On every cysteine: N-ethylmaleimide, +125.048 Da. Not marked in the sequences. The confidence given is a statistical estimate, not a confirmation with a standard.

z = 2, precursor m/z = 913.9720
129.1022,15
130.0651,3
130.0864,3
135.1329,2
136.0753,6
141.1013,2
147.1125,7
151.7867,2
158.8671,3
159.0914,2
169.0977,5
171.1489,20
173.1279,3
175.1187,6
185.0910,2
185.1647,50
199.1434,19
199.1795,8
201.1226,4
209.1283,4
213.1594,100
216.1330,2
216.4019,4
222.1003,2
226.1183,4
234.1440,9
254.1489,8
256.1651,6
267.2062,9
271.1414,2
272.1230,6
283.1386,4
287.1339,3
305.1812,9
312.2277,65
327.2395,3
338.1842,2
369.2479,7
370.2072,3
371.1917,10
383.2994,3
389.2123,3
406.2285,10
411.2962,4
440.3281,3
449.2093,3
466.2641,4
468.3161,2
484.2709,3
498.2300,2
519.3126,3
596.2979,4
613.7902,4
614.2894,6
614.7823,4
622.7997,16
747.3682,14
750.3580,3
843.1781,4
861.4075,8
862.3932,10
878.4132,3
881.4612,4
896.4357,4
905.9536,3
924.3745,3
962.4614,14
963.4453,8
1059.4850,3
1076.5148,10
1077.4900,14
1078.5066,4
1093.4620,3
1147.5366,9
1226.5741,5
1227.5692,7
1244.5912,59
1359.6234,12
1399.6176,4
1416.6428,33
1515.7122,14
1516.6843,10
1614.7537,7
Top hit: VIVVGN[Deamidated]PANTNCLTASK
Estimated confidence: high
Could also be: none
Chemical formula: C78H131N21O27S
Mass error: +2.8 ppm
Share of listed intensity explained: 74%
Cleavages seen: 14 of 16
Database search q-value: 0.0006
Protein: Malate dehydrogenase, cytoplasmic (Mdh1, O88989)
Position in protein: 126-142
Fragment ions:
  147.1125 y1
  234.1440 y2
  305.1812 y3
  406.2285 y4
  519.3126 y5
  747.3682 y6
  861.4075 y7
  962.4614 y8
  1147.5366 y10
  1244.5912 y11
  622.7997 y11^2
  1359.6234 y12
  1416.6428 y13
  1515.7122 y14
  213.1594 b2
  312.2277 b3
  411.2962 b4
  468.3161 b5
  129.1022 y1-H2O
  130.0864 y1-NH3
  216.1330 y2-H2O
  1059.4850 y9-NH3
  1226.5741 y11-H2O
  1227.5692 y11-NH3
  613.7902 y11-H2O^2
  614.2894 y11-NH3^2
  1399.6176 y13-NH3
  185.1647 a2
  383.2994 a4
  141.1013 int(PA-CO)
  169.0977 int(PA)
  171.1489 int(VV-CO)
  199.1434 int(VV)
  256.1651 int(VVG)
  272.1230 int(VGN[Deamidated])
  283.1386 int(PAN)
  287.1339 int(ANT)
  369.2479 int(IVVG)
  371.1917 int(VVGN[Deamidated])
  498.2300 int(PANTN)

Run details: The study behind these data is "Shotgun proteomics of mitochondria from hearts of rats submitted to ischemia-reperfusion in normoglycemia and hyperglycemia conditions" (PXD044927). The sample comes from Rattus norvegicus. Recorded for this sample: material: cardiac mitochondria; treatment: ex vivo ischemia-reperfusion; medium: hyperglycemic Krebs-Henseleit buffer. Digestion was done with trypsin. Instrument | Q Exactive HF.